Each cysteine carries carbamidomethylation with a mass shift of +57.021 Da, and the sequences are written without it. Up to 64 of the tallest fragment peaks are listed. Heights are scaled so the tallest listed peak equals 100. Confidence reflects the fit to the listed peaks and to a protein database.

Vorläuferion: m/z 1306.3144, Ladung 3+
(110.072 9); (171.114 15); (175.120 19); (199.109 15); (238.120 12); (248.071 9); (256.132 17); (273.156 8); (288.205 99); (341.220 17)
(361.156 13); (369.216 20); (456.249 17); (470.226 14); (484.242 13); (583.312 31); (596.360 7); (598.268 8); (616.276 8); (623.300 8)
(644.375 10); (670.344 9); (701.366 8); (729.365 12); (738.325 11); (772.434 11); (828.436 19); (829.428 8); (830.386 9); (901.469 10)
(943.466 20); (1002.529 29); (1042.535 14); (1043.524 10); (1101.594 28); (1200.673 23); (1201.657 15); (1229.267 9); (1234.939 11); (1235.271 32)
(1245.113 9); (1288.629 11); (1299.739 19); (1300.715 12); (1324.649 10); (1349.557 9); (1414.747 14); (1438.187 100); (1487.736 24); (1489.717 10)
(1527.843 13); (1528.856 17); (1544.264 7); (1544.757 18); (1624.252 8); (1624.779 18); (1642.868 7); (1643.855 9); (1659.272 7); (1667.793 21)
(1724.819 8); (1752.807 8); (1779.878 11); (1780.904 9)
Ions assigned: 1438.19 -> y(26) 2+; 288.21 -> y(2); 1235.27 -> y(34) 3+ 13C; 583.31 -> b(6); 1002.53 -> y(9); 1101.59 -> y(10); 1487.74 -> y(27) 2+; 1200.67 -> y(11); 1667.79 -> y(30) 2+; 943.47 -> b(9); 369.22 -> internal-PTGL; 1299.74 -> y(12); 175.12 -> y(1); 1544.76 -> y(28) 2+ 13C; 456.25 -> y(4)-H2O; 256.13 -> internal-PTG; 1528.86 -> y(14) 13C; 171.11 -> internal-GL; 199.11 -> internal-PT; 1414.75 -> y(13); 1042.54 -> b(10); 470.23 -> b(5); 1527.84 -> y(14); 361.16 -> internal-LSC; 238.12 -> internal-PTG-H2O; 772.43 -> y(7); 1288.63 -> y(23) 2+; 1234.94 -> y(34) 3+; 644.38 -> y(6); 901.47 -> y(8); 830.39 -> b(8); 670.34 -> b(7); 1245.11 -> y(22) 2+; 248.07 -> internal-SC; 110.07 -> immonium H; 623.30 -> internal-PMASHV; 616.28 -> internal-PTGLSC; 1544.26 -> y(28) 2+; 1642.87 -> y(15); 1659.27 -> y(30)-NH3 2+
Possible identities:
#1 VDPTGLSCIVPMASHVDQTEHDLDVVVTEQGLADLR [0.99]
Modified residues: only the fixed ones
Formula: C166H270N46O59S2
Calculated mass: 3915.8983 Da
Precursor error: +5.9 ppm
Explained intensity: 75%
Bond coverage: 21 of 35
Organism: Candida albicans
Residues the ladder does not order: V1-D2, P3-G5, P11-A13, H15-H21, G31-D34

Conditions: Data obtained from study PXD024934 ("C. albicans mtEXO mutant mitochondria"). The sample is from Candida albicans. Sample details: material: isolated mitochondria; extract: FASP trypsin digest. Digestion was done with trypsin. Precursors were fragmented using HCD; instrument: LTQ Orbitrap Elite.